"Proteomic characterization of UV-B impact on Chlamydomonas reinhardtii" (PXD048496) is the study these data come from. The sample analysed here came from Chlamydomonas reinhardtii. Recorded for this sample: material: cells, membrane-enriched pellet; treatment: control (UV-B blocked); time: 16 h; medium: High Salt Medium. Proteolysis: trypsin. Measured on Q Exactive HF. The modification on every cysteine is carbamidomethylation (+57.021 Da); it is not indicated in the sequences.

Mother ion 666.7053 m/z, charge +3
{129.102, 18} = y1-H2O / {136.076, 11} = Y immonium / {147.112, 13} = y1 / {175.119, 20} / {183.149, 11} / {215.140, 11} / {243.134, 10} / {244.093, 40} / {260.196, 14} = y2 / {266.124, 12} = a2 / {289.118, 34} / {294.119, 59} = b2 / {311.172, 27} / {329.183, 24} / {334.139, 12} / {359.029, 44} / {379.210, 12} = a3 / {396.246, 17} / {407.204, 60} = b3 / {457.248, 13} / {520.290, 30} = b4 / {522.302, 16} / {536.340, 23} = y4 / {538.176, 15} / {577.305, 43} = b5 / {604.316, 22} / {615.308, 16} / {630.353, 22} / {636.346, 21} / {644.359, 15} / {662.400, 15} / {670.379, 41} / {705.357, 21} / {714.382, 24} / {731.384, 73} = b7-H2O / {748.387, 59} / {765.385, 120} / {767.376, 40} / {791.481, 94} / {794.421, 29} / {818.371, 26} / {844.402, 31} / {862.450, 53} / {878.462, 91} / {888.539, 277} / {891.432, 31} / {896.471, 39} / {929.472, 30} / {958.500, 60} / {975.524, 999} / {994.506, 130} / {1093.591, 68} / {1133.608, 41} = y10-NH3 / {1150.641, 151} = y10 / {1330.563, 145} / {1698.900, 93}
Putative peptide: [Formyl]-HQLIGATVGSDNKLYIIK
Confidence: 35%
Precursor neutral mass: 1997.094 Da